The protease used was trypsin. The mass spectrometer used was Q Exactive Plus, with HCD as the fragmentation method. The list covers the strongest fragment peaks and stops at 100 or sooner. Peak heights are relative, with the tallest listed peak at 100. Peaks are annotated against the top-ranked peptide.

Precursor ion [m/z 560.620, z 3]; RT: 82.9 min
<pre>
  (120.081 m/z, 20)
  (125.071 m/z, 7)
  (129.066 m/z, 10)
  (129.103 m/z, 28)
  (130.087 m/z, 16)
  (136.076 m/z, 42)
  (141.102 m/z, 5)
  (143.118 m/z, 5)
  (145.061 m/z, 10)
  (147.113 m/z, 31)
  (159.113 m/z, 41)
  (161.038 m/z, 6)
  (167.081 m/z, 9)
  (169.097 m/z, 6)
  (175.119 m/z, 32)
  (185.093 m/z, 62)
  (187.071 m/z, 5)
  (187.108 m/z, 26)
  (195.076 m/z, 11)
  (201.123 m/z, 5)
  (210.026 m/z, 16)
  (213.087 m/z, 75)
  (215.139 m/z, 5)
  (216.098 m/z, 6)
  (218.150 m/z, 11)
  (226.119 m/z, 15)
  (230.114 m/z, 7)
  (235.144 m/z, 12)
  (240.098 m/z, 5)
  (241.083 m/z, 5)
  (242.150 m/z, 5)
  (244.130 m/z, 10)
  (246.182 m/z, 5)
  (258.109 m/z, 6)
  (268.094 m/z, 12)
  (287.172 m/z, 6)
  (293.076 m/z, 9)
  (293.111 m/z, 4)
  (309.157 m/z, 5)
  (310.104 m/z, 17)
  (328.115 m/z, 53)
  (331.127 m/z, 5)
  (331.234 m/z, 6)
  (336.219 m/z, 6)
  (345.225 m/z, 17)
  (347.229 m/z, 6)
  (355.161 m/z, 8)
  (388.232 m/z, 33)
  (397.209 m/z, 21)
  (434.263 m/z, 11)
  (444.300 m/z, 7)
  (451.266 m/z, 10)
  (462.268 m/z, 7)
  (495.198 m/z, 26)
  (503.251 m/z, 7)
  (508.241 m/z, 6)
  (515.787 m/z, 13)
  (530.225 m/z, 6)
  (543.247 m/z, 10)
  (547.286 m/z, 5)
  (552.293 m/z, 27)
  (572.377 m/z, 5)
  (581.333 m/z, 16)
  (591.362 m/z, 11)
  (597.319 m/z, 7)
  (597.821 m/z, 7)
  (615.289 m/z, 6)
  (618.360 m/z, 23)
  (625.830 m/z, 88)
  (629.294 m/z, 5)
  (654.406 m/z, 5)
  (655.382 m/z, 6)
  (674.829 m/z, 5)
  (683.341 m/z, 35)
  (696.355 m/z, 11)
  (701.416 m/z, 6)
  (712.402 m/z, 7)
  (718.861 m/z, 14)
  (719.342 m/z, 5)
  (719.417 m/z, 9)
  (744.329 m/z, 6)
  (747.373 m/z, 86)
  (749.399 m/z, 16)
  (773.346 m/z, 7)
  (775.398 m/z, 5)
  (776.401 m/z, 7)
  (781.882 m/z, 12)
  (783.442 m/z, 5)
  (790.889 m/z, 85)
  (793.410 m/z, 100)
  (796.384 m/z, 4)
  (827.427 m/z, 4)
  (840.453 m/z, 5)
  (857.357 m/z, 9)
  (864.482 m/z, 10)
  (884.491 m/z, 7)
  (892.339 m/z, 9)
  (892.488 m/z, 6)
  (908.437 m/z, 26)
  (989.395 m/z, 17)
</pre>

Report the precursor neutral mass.
From (m/z − 1.00728) × 3 we get 1678.838 Da.

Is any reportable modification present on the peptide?
Negative.

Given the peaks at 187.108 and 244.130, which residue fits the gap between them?
Here the gap is 57.022, a match for glycine (G) with its residue mass of 57.021.

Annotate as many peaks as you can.
y1+ = 175.12, y3+ = 345.23, y6++ = 336.22, y8++ = 451.27, y9++ = 515.79, y10++ = 597.32, y11++ = 625.83, y12++ = 683.34, y13++ = 718.86, y14++ = 747.37, y15++ = 790.89, b2+ = 187.11, b3+ = 244.13, y6-NH3+ = 654.41, y7-NH3+ = 783.44, y8-NH3+ = 884.49, y12-NH3++ = 674.83, y15-H2O++ = 781.88, b2-H2O+ = 169.10, b3-H2O+ = 226.12, a2+ = 159.11, int(SGA) = 216.10, int(SGAD) = 331.13, imm. Y = 136.08, y10++ 13C = 597.82

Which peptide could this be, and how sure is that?
VSGADGYETEGIRGLR
Reliability: 99%
Competing matches: nothing close

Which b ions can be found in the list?
b2 and b3.

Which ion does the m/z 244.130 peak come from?
Peak m/z 244.130 -> b3+: the first 3 residues (VSG), charge 1+.

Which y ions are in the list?
y1, y3, y6, y8, y9, y10, y11, y12, y13, y14 and y15.